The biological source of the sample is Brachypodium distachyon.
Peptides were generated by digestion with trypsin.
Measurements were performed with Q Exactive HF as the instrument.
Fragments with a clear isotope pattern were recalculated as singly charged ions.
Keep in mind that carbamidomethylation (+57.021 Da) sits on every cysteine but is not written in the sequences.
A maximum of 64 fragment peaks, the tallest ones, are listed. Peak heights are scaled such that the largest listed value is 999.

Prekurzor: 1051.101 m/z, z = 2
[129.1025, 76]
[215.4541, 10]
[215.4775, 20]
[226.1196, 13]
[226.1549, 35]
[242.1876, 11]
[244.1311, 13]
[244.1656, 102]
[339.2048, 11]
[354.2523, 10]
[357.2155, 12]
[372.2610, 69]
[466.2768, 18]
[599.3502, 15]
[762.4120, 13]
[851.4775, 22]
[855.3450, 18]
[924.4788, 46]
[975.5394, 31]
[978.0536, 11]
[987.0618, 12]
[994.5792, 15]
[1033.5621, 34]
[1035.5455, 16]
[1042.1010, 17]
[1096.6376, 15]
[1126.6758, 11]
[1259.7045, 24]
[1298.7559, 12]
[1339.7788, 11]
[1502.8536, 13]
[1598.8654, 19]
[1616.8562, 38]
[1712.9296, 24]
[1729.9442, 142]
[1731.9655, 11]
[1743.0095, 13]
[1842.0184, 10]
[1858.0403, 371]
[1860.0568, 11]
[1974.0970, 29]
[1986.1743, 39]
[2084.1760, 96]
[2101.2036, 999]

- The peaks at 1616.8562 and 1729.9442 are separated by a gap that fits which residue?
  Subtraction gives 113.0880, which matches the residue mass of leucine or isoleucine (L/I) (113.0841).

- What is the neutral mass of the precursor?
  2100.187 Da. Working: subtract the proton mass 1.00728 from the m/z, then multiply by 2.

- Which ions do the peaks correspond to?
  129.10 → y1-H2O
226.12 → b2-H2O
226.15 → y2-H2O
244.13 → b2
244.17 → y2
339.20 → b3-H2O
354.25 → y3-H2O
357.22 → b3
372.26 → y3
599.35 → b5
762.41 → b6
975.54 → b8
978.05 → b17++
1042.10 → precursor-H2O++
1126.68 → y10
1298.76 → b11
1339.78 → y12
1502.85 → y13
1598.87 → b14-H2O
1616.86 → b14
1712.93 → b15-NH3
1729.94 → b15
1858.04 → b16
1986.17 → y17
2101.20 → precursor

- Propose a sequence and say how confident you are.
  DKLNKYGRPLLGCTIKPK [0.99]

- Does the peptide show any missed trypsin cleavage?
  The sequence shows 2: after K2 and K5.

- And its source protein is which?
  Ribulose bisphosphate carboxylase large chain (rbcL, B3TN59), residues 160 to 177 (shared; other genes: 3).